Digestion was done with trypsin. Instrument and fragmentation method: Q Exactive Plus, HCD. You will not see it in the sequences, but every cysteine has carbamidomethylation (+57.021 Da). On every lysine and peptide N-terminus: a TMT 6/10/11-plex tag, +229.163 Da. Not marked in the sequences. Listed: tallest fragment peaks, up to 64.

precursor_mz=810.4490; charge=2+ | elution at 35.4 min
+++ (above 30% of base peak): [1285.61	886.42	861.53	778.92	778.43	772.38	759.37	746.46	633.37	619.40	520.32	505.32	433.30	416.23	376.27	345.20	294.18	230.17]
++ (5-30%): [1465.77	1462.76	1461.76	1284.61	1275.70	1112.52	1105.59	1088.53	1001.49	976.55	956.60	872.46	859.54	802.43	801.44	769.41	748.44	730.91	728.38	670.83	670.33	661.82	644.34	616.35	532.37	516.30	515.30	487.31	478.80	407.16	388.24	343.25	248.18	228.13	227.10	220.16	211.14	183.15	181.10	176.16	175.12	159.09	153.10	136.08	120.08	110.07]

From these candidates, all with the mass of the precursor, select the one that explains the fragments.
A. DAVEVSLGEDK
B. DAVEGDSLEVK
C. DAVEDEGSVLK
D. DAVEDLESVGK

D: DAVEDLESVGK. b and y ion matches: 8 for A, 8 for B, 10 for C and 17 for D.

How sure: 99%
Fragment annotation:
230.17 → tag ion
759.37 → b5
376.27 → y1
433.30 → y2
345.20 → b1
619.40 → y4
861.53 → y6
416.23 → b2
515.30 → b3
801.44 → p-H2O^2
1001.49 → b7
644.34 → b4
1105.59 → y8
748.44 → y5
532.37 → y3
976.55 → y7
1088.53 → b8
616.35 → a4
1275.70 → y10
388.24 → a2
872.46 → b6
487.31 → a3